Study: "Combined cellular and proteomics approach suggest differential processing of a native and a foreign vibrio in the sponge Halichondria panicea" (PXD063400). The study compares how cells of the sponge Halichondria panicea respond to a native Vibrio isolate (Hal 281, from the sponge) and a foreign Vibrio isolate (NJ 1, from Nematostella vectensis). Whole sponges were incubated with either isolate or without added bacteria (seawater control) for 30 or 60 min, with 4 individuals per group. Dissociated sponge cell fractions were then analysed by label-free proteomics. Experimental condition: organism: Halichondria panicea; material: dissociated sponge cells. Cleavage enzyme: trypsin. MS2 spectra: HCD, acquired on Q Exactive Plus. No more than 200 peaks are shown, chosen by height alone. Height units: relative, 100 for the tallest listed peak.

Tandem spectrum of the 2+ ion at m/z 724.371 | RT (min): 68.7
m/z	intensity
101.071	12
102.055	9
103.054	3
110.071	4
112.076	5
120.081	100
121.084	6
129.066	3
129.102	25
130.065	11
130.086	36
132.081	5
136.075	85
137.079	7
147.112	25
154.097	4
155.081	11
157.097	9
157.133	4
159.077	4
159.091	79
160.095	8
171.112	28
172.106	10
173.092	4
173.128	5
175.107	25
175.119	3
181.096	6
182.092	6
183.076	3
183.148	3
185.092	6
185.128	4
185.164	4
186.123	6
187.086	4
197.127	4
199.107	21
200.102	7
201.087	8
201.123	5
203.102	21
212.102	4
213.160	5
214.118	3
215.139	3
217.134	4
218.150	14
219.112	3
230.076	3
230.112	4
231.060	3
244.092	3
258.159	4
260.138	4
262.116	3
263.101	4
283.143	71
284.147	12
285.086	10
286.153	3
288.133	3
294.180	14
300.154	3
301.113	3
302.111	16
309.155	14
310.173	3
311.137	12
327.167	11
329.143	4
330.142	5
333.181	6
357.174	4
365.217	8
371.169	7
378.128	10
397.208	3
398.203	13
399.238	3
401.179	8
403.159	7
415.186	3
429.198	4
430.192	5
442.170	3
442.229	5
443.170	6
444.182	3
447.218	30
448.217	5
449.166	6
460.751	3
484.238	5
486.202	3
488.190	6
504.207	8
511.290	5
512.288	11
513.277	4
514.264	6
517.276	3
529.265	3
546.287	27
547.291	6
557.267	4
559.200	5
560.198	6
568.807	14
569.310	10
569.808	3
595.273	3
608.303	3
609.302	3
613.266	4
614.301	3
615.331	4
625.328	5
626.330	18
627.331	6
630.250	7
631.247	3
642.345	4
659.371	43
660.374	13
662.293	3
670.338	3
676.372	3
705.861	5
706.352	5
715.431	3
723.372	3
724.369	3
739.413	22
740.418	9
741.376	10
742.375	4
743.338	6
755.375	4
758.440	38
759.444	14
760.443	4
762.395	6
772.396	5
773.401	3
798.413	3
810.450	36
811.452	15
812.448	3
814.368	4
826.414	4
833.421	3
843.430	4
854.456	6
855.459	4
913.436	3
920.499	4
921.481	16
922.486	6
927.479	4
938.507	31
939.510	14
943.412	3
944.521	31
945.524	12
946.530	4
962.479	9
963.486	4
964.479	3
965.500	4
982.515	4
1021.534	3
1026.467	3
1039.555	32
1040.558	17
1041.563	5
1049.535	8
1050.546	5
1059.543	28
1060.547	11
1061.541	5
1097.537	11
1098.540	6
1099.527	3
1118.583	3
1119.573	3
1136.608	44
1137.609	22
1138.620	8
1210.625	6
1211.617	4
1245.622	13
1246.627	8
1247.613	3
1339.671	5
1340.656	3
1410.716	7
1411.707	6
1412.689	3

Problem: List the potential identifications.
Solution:
1) TTWDWVLVNDAK (confidence 0.99)

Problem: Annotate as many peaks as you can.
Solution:
  147.112 y1
  218.150 y2
  447.218 y4
  546.287 y5
  659.371 y6
  758.440 y7
  944.521 y8
  1059.543 y9
  1245.622 y10
  203.102 b2
  504.207 b4
  129.102 y1-H2O
  130.086 y1-NH3
  201.123 y2-NH3
  430.192 y4-NH3
  529.265 y5-NH3
  642.345 y6-NH3
  185.092 b2-H2O
  371.169 b3-H2O
  486.202 b4-H2O
  1097.537 b9-H2O
  175.107 a2
  301.113 internal NDA
  329.143 internal VND
  399.238 internal WVL
  401.179 internal DWV
  403.159 internal TWD
  442.229 internal LVND
  488.190 internal WDW
  514.264 internal DWVL
  159.091 W immonium
  160.095 W immonium M+1
  547.291 y5 M+1
  660.374 y6 M+1
  759.444 y7 M+1
  760.443 y7 M+2
  945.524 y8 M+1
  946.530 y8 M+2
  1060.547 y9 M+1
  1061.541 y9 M+2
  1098.540 b9-H2O M+1
  1246.627 y10 M+1

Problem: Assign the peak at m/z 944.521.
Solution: Assignment for m/z 944.521: y8, i.e. the last 8 residues (WVLVNDAK), charge 1+.

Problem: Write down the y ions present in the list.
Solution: y1, y2, y4, y5, y6, y7, y8, y9 and y10.

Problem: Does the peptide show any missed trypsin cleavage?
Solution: Count: 0.

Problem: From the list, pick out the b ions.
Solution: b2 and b4.